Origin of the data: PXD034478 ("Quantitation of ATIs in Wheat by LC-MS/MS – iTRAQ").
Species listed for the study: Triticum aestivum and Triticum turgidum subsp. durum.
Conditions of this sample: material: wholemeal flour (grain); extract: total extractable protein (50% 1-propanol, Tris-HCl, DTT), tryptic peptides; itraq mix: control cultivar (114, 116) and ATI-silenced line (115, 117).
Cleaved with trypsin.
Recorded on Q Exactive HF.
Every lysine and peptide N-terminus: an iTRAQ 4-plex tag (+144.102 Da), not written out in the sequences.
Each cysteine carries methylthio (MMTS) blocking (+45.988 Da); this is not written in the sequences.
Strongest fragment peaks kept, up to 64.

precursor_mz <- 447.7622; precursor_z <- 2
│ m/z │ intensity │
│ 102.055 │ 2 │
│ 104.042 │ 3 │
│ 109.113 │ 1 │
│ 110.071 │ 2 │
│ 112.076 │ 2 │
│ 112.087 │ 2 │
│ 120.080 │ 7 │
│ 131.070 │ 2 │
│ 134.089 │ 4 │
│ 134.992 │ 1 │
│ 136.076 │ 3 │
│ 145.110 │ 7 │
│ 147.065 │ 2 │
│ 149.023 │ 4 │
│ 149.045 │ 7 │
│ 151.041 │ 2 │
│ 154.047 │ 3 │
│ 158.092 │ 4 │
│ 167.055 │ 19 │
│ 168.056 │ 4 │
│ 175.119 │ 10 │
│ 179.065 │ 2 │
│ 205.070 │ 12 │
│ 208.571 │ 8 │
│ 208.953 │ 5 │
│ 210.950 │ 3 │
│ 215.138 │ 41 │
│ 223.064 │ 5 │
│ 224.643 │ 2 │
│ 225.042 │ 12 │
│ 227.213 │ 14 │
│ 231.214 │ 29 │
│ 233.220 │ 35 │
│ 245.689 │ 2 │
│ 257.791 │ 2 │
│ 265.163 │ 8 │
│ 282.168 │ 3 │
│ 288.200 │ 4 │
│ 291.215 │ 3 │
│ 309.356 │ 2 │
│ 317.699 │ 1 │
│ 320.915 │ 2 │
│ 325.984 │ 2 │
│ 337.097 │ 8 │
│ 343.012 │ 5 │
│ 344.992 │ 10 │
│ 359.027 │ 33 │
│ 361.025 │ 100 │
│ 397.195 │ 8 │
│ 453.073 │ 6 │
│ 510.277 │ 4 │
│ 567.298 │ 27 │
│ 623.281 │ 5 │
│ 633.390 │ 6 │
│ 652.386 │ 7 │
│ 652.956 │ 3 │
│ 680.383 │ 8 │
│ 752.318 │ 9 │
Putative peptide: HDLGLPV
Assignment confidence: fairly high
PTMs: only the fixed ones
Calculated mass: 893.5093 Da
Precursor error: +0.7 ppm
Intensity explained: 20%
Bonds covered: 5 of 6
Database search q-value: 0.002
Termini: one end was not made by the enzyme
Order taken from the database: P6-V7
Assigned peaks:
mz,ion
215.138,y2
567.298,b4
397.195,b2
680.383,b5
652.386,a5
145.110,cleaved tag
510.277,b3
282.168,b1
110.071,immonium H